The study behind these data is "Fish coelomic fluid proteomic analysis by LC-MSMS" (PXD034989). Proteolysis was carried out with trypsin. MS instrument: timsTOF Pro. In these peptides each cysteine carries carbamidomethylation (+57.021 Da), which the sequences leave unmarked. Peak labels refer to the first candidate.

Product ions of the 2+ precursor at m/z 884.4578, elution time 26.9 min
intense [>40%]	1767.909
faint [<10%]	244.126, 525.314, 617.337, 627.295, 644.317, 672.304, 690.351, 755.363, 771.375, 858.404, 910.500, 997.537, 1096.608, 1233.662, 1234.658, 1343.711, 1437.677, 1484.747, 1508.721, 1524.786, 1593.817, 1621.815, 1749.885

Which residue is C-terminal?
Lysine [K].

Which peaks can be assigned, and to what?
525.314 (y5) | 910.500 (y10) | 997.537 (y11 +S) | 1096.608 (y12 +V) | 1233.662 (y13 +H) | 617.337 (y13++) | 1524.786 (y15 +YQ) | 244.126 (b3 +SGV) | 672.304 (b6 +YQH) | 771.375 (b7 +V) | 858.404 (b8 +S) | 1437.677 (b15) | 1508.721 (b16 +A) | 1621.815 (b17 +I) | 1343.711 (y14-H2O) | 1767.909 (p) | 1234.658 (y13 13C)

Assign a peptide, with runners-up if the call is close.
SGVYQHVSGSALGGHAIK
How sure: 0.99
Runners-up: n/a

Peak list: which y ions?
y5, y10, y11, y12, y13 and y15.